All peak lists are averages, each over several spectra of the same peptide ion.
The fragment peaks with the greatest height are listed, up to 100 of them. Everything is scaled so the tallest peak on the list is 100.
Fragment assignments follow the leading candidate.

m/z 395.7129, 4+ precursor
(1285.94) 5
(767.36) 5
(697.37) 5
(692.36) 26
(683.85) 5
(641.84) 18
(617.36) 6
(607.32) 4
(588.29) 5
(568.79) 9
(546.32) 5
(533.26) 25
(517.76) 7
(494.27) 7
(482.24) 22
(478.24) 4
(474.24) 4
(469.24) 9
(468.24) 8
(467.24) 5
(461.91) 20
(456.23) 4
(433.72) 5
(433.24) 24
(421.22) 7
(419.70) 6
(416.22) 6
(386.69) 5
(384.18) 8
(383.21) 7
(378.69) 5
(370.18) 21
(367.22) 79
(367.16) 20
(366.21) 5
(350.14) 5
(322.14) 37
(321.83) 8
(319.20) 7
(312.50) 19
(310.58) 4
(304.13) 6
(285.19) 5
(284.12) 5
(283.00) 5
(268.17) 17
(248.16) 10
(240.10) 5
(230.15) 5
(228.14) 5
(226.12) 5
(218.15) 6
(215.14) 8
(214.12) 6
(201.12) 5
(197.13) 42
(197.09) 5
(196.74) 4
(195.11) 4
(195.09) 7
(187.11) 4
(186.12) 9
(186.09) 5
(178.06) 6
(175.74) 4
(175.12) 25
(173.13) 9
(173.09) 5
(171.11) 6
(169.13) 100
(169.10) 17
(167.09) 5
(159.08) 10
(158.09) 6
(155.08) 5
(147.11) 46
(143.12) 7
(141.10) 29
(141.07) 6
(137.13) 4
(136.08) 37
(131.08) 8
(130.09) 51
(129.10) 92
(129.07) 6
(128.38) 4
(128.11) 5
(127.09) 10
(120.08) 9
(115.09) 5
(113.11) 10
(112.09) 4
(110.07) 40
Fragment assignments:
ion	m/z
H immonium	110.07
R-NH3 immonium	112.09
y1-H2O+	129.10
y1-NH3+	130.09
TG-CO internal	131.08
TG-H2O internal	141.07
y1+	147.11
AT-H2O internal	155.08
NA-CO internal	158.09
TG internal	159.08
a2+	169.13
AT internal	173.09
VT-CO internal	173.13
NA internal	186.09
b2+	197.13
VT internal	201.12
LN internal	228.14
y2-H2O+	230.15
y2+	248.16
y3+	319.20
b9+++	321.83
b11+++	383.21
y4-NH3+	416.22
y4+	433.24
y13+++	461.91
b5+	469.24
b9++	482.24
b10++	517.76
y5+	546.32
y6+	617.36
y12++	641.84
y13-NH3++	683.85
y13++	692.36
Best candidate: PVTGNNRSHALNATK - secure, 99%
Modified residues: none | Monoisotopic mass: 1578.8227 Da | Share of listed intensity explained: 51% | Bond coverage: 9 of 14 | Residues the ladder does not order: P1-V2, G4-N5, N6-H9

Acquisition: Origin (species): Escherichia coli. Fragmentation: HCD.